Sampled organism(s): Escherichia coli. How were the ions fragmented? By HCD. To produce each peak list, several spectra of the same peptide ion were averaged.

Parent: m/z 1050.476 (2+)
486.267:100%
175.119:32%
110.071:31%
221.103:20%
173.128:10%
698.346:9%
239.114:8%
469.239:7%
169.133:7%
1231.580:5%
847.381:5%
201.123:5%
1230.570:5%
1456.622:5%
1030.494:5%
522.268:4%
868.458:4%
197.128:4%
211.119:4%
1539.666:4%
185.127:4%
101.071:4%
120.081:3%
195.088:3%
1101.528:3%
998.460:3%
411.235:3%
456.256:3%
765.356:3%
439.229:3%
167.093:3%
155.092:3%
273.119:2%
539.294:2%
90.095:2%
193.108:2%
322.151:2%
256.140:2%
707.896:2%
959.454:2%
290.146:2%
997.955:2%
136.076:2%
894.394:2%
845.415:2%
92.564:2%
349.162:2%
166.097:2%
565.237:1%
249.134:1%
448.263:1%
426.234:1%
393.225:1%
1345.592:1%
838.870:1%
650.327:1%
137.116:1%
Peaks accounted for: y1 = 175.119; y2 = 290.146; y4 = 486.267; y6 = 698.346; y7 = 845.415; y8 = 959.454; y9 = 1030.494; y10 = 1101.528; y11 = 1230.570; y12 = 1345.592; b2 = 201.123; b4 = 439.229; y2-NH3 = 273.119; y4-NH3 = 469.239; y13-NH3 = 1456.622; a2 = 173.128; a4 = 411.235; internal PV-CO = 169.133; internal PV = 197.128; internal TH-CO = 211.119; internal TH-H2O = 221.103; internal TH = 239.114; imm. Q = 101.071; imm. H = 110.071; imm. F = 120.081; y11 13C = 1231.580
Peptide call: TVTHM[Carbamidomethyl]QDEAANFPDPVDR, probability 95%
Modifications: carbamidomethylation on M5; Formula: C88H134N26O32S; Organism: Escherichia coli